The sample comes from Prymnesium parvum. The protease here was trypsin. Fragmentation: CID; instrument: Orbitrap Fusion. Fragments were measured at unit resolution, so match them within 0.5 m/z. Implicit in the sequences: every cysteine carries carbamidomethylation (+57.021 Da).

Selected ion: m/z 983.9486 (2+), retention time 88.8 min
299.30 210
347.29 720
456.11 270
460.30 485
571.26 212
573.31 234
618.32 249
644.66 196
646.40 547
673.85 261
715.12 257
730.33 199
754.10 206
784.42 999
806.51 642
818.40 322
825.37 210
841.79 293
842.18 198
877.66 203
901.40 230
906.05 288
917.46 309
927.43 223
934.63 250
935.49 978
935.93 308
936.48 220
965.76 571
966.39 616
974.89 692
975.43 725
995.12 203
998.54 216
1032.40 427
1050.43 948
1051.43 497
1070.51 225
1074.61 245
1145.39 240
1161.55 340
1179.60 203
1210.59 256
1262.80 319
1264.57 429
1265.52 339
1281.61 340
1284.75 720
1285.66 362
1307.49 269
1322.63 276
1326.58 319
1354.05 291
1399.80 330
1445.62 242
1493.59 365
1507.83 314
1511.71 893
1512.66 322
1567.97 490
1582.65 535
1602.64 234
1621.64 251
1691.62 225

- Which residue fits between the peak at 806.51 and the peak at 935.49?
  That is a gap of 128.98, so it matches glutamate (E) (residue mass 129.04).

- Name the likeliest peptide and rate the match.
  1. ILSAASCDVDECWIATR (prob. 0.99)

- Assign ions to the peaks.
  347.29 y3; 460.30 y4; 646.40 y5; 806.51 y6; 818.40 b8; 917.46 b9; 927.43 y16^2+; 935.49 y7; 975.43 parent-H2O^2+; 1032.40 b10; 1050.43 y8; 1051.43 y8 M+1; 1161.55 b11; 1264.57 y10; 1265.52 y10 M+1; 1511.71 y12; 1512.66 y12 M+1; 1582.65 y13; 1602.64 b14-H2O; 1691.62 b15